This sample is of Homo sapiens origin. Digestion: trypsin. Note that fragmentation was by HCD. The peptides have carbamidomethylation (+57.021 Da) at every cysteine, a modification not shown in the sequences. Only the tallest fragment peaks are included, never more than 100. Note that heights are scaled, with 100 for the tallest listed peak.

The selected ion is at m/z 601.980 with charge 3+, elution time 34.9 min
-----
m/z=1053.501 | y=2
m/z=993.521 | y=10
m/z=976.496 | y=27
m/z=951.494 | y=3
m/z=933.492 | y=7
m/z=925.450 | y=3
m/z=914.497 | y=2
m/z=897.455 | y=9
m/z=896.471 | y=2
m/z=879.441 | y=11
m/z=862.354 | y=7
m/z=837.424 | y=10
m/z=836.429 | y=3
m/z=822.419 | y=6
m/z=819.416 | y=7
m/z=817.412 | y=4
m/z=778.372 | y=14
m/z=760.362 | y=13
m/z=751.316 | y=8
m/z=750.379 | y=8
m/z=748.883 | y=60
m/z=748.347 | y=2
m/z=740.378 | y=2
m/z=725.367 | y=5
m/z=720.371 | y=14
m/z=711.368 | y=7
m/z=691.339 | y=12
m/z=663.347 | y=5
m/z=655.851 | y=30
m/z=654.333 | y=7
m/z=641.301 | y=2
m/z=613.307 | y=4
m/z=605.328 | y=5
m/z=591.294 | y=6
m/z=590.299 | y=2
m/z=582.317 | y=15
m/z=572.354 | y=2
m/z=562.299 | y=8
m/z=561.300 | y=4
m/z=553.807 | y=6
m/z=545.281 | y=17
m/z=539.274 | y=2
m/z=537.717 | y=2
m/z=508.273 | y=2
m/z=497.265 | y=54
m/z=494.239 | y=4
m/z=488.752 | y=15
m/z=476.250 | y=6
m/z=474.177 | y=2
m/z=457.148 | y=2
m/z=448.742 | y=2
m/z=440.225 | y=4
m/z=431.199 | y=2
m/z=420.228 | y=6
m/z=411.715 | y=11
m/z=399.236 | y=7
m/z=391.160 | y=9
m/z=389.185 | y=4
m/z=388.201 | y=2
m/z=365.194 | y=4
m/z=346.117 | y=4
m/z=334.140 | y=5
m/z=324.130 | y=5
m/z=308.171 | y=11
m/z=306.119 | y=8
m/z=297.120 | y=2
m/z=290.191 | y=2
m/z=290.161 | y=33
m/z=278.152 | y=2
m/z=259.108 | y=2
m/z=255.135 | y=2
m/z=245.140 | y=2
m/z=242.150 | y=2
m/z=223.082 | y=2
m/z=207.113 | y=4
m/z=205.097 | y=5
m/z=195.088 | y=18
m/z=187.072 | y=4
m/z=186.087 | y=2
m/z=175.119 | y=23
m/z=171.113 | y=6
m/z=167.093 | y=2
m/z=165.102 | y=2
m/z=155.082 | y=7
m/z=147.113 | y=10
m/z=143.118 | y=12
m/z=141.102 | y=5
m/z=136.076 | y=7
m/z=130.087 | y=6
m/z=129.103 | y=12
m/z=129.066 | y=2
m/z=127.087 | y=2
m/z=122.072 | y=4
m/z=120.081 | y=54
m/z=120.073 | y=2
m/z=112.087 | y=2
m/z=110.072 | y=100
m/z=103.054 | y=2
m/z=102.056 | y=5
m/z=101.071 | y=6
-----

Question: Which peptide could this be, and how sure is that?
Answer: GLHGEFGLPGPAGPRGER, 99%

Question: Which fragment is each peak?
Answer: 110.072 imm(H), 748.883 y15++, 497.265 y10++, 120.081 imm(F), 290.161 b3-H2O, 655.851 y13++, 976.496 y10-NH3, 175.119 y1, 195.088 int(HG), 545.281 y16+++, 582.317 y12++, 488.752 y10-NH3++, 720.371 y14++, 143.118 a2, 308.171 b3, 411.715 y8-NH3++, 879.441 y9-NH3, 993.521 y10, 391.160 int(GEFG), 306.119 int(HGE-H2O), 155.082 int(PG), 711.368 y14-H2O++, 654.333 y6-NH3, 171.113 b2, 101.071 int(AG-CO), 420.228 y8++, 553.807 y11++, 822.419 y8-NH3, 725.367 y7-NH3, 102.056 imm(E), 205.097 int(FG), 334.140 int(GEF), 324.130 int(HGE), 440.225 y9-NH3++, 187.072 int(GE), 817.412 y16++, 494.239 b5, 365.194 b4, 613.307 a6, 129.066 int(AG), 641.301 b6, 167.093 int(HG-CO), 127.087 int(PG-CO), 896.471 y9, 112.087 imm(R-NH3), 448.742 y9++